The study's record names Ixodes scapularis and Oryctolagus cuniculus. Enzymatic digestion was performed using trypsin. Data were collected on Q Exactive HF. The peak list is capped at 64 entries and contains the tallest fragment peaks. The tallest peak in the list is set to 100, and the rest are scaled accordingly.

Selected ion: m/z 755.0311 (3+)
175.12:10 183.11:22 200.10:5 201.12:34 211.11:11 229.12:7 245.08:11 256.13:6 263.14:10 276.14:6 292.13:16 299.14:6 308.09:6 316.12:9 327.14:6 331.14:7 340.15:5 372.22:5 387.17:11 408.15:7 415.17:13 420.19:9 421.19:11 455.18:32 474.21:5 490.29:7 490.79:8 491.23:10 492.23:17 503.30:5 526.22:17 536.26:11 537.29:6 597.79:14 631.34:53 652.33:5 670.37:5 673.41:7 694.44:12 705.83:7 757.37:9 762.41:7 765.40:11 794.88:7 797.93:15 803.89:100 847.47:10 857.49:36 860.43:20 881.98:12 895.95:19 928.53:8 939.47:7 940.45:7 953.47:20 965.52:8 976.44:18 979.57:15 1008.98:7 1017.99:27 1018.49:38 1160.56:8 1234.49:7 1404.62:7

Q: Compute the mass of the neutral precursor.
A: 2262.071 Da, the result of (m/z minus 1.00728) times 3.

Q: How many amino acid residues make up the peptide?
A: Peptide length = 19 residues.

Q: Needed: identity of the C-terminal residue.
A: Arginine, symbol R.

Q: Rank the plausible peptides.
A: EVEDALPVTDREYDHVYGR
Assignment confidence: 0.99
Also possible: none

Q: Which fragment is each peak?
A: 175.12 = y1, 201.12 = a2, 211.11 = b2-18, 229.12 = b2, 245.08 = int ED, 263.14 = int VY, 316.12 = int EDA, 340.15 = b3-18, 455.18 = b4-18, 526.22 = b5-18, 597.79 = y9(2+), 631.34 = y5, 705.83 = y11(2+), 794.88 = y13-18(2+), 803.89 = y13(2+), 860.43 = y14(2+), 895.95 = y15(2+), 953.47 = y16(2+), 1008.98 = y17-18(2+), 1017.99 = y17(2+), 1018.49 = y17(2+) M+1

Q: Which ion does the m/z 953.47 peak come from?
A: The annotation at m/z 953.47 is y16(2+), which stands for the last 16 residues (DALPVTDREYDHVYGR), charge 2+.